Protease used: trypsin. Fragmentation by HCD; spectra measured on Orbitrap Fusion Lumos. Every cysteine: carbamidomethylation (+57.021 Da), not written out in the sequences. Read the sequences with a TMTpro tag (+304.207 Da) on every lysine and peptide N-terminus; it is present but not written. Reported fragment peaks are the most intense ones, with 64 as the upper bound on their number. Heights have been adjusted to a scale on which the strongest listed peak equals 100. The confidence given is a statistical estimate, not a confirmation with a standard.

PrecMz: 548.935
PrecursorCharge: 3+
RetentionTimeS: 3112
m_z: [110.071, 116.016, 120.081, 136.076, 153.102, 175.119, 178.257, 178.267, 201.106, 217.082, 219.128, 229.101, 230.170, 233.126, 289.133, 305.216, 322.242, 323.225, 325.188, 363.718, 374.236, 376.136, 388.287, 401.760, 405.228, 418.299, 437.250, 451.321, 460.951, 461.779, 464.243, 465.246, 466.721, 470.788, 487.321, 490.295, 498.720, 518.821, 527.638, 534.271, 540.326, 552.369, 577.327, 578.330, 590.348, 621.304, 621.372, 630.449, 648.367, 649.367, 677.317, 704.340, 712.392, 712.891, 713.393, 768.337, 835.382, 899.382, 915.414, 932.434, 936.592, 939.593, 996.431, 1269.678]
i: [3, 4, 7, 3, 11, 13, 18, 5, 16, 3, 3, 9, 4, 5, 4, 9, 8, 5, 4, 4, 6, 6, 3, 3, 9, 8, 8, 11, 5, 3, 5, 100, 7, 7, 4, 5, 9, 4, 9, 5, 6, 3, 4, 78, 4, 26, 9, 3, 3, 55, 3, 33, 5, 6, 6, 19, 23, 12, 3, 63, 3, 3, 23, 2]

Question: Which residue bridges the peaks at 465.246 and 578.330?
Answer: Delta = 113.084; match: leucine or isoleucine (L/I) (residue mass 113.084).

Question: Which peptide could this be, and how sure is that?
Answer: CLAPMM[Oxidation]SEVMR
Match probability: 0.98
Lower-ranked matches: none found

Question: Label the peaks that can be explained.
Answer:
175.119 → y1+
201.106 → int PM-CO
217.082 → int SE
229.101 → int PM
289.133 → y2-NH3+
305.216 → whole tag
376.136 → int PMM[Oxidation]
405.228 → y3+
437.250 → a1+
465.246 → b1+
466.721 → y8-CH4SO++
498.720 → y8++
534.271 → y4+
578.330 → b2+
621.304 → y5+
621.372 → a3+
649.367 → b3+
704.340 → y6-CH4SO+
768.337 → y6+
835.382 → y7-CH4SO+
899.382 → y7+
932.434 → y8-CH4SO+
996.431 → y8+

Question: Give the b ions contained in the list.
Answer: b1, b2 and b3.